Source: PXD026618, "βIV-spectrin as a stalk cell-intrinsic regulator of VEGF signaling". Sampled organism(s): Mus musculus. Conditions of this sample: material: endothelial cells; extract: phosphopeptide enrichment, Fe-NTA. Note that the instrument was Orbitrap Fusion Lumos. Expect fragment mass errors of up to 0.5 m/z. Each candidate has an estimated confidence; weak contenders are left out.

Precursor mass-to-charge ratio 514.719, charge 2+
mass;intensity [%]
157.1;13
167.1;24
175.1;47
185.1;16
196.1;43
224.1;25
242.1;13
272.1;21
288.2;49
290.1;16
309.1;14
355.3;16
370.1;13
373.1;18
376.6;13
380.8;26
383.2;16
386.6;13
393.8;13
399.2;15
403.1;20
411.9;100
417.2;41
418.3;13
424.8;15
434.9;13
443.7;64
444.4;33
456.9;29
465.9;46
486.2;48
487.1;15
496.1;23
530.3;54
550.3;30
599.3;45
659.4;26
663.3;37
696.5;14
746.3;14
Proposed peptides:
1) S(+79.97)DSELELR 90%
2) SDS(+79.97)ELELR 5%
The doubt is over which residue is modified.
Mods: phosphorylation on S1
Share of listed intensity explained: 33%
Cleavages seen: 6 of 7
Protein's organism: Mus musculus
Precursor neutral mass: 1027.423 Da
Fragment matches for the first candidate: 157.1 (y1-H2O); 175.1 (y1); 185.1 (b2-H3PO4); 272.1 (b3-H3PO4); 288.2 (y2); 370.1 (b3); 399.2 (y3-H2O); 417.2 (y3); 418.3 (y3 13C); 465.9 (precursor-H3PO4 2+); 530.3 (y4); 659.4 (y5); 746.3 (y6)